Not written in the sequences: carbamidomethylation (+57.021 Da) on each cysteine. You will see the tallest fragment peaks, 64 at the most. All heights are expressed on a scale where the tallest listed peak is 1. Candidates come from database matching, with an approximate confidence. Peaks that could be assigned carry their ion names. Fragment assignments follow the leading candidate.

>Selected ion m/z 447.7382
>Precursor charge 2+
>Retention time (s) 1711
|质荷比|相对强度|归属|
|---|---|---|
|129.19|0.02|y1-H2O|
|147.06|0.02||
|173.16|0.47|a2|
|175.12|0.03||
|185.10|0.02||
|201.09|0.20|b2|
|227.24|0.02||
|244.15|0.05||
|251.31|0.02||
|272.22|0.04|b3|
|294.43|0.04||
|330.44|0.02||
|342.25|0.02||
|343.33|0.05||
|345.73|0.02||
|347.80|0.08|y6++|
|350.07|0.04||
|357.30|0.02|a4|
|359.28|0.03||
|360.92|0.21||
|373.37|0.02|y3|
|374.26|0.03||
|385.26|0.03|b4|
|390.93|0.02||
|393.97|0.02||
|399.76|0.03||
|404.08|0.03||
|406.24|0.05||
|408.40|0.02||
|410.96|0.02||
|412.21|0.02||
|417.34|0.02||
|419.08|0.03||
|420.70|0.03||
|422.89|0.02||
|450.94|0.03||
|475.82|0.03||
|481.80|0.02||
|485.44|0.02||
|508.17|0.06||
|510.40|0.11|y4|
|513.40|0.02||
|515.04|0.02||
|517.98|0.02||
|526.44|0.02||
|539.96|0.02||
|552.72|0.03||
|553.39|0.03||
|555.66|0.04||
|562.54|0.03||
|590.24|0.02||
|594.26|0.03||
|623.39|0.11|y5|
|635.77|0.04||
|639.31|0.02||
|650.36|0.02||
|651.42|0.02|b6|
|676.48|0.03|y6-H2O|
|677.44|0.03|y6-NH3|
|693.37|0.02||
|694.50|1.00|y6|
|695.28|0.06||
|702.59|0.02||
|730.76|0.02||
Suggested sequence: SIAIHEPQ [near certain]
Chemical formula: C39H63N11O13; Calculated monoisotopic mass: 893.4607 Da; Mass error: +1.3 ppm; Matched intensity: 59%; Bonds covered: 5 of 7; Specificity: one end was not made by the enzyme; Order taken from the database: S1-I2, P7-Q8

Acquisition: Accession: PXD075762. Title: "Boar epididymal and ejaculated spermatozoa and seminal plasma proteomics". In terms of species, the sample is from Sus scrofa domesticus. Sample conditions: strain: Pietrain; material: epididymal spermatozoa; health: mature fertile; fraction: gel band 18; extract: SDS extraction, SDS-PAGE in-gel tryptic digest. Protease used: trypsin. The measurements used LTQ Orbitrap Velos as the mass spectrometer and CID for fragmentation. MS2 resolution: low (0.5 m/z tolerance).